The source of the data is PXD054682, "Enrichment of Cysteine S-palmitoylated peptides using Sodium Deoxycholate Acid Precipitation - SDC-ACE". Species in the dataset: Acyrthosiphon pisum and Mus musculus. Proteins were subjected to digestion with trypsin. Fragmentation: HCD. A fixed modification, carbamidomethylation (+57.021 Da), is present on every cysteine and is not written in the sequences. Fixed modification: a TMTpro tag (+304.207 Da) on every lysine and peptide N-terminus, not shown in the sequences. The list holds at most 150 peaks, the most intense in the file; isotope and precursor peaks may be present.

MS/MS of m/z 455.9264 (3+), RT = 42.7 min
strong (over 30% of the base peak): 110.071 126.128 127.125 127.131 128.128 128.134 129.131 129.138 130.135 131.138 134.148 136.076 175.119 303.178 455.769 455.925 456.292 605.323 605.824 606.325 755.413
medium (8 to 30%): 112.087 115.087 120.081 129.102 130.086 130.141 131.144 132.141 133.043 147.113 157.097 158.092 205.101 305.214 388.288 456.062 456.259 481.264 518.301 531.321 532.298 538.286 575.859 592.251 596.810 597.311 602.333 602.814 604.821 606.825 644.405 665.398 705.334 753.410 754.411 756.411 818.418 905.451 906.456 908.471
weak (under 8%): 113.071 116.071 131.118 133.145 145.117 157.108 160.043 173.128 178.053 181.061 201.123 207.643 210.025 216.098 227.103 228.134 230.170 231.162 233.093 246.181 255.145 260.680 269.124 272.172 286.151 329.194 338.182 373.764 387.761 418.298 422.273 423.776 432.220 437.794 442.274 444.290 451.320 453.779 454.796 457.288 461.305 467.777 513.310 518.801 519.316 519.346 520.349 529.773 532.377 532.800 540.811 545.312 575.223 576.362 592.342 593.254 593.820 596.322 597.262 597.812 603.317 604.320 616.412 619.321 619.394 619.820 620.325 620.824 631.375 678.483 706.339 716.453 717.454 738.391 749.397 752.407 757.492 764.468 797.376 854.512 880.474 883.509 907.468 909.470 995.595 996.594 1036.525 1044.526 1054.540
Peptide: RSLLCEQR
Confidence in the match: secure, 99%
Lower-ranked matches: none found
Chemical formula: C50[13C]7H101N17[15N]2O17S | Calculated mass: 1364.7519 Da | Precursor mass error: +4.0 ppm | Cleavages seen: 7 of 7 | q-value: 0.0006 | Protein: Vacuolar protein sorting-associated protein 33A (Vps33a, Q9D2N9) | Protein positions: 117-124 | Species: Mus musculus | Measured neutral mass: 1364.757 Da
Peak assignments:
112.087  imm(R-NH3)
126.128  tag reporter
127.125  tag reporter
127.131  tag reporter
128.128  tag reporter
128.134  tag reporter
129.131  tag reporter
129.138  tag reporter
130.135  tag reporter
130.141  tag reporter
131.138  tag reporter
131.144  tag reporter
132.141  tag reporter
133.043  imm(C(cam))
133.145  tag reporter
134.148  tag reporter
157.108  y1-H2O
158.092  y1-NH3
175.119  y1
231.162  b1^2
286.151  y2-NH3
303.178  y2
305.214  whole tag
387.761  b4^2
432.220  y3
455.925  precursor^3
456.259  precursor^3 isotope
467.777  b5^2
531.321  b2-NH3
532.298  b6^2
532.800  b6^2 isotope
575.223  y4-NH3
592.251  y4
593.254  y4 isotope
596.322  b7^2
644.405  b3-NH3
705.334  y5
706.339  y5 isotope
757.492  b4-NH3
818.418  y6
905.451  y7
906.456  y7 isotope